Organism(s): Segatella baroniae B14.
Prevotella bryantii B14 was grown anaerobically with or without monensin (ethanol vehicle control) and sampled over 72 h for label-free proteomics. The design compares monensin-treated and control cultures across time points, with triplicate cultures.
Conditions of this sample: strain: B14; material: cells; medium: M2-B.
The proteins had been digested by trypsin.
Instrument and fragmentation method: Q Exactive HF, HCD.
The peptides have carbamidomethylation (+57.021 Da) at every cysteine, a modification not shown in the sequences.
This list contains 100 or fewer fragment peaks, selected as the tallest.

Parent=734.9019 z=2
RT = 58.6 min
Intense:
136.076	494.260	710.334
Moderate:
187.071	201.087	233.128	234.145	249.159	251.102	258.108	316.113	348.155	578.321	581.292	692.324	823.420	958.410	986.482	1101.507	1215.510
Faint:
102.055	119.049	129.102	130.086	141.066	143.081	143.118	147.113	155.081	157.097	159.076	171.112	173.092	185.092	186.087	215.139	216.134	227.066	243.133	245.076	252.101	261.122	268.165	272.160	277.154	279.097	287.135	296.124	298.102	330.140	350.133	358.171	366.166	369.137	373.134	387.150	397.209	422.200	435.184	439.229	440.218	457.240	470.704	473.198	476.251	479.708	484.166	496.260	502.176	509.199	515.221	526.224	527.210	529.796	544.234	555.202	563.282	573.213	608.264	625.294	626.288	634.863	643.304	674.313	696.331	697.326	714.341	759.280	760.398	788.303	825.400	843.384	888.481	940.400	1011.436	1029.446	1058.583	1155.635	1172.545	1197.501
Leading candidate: AELPGIKDDELIR
Probability: 90%
Monoisotopic mass: 1467.7933 Da
Mass error: -2.8 ppm
Share of listed intensity explained: 9%
Backbone bonds with an ion: 4 of 12
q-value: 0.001
From protein: Pullulanase, type I (pulA, D8DXY8)
Protein positions: 449-461
Neutral mass: 1467.789 Da
Order not fixed by the main ion series: A1-E2, G5-I6, K7-R13
Annotation: 578.321 [y(10)^2] | 201.087 [b(2)] | 1155.635 [y(10)] | 173.092 [a(2)] | 634.863 [y(11)^2] | 888.481 [y(7)] | 102.055 [imm E] | 1058.583 [y(9)] | 529.796 [y(9)^2]
Likely interfering peptide: VATGQGEAEDAADYIESPYSK (3+, m/z 734.33): 147.113 [y(1)] | 171.112 [b(2)] | 234.145 [y(2)] | 272.160 [b(3)] | 397.209 [y(3)] | 457.240 [b(5)] | 494.260 [y(4)] | 581.292 [y(5)] | 643.304 [b(7)] | 710.334 [y(6)] | 714.341 [b(8)] | 823.420 [y(7)] | 843.384 [b(9)] | 958.410 [b(10)] | 986.482 [y(8)] | 1029.446 [b(11)] | 1101.507 [y(9)] | 1172.545 [y(10)] | 1215.510 [b(13)]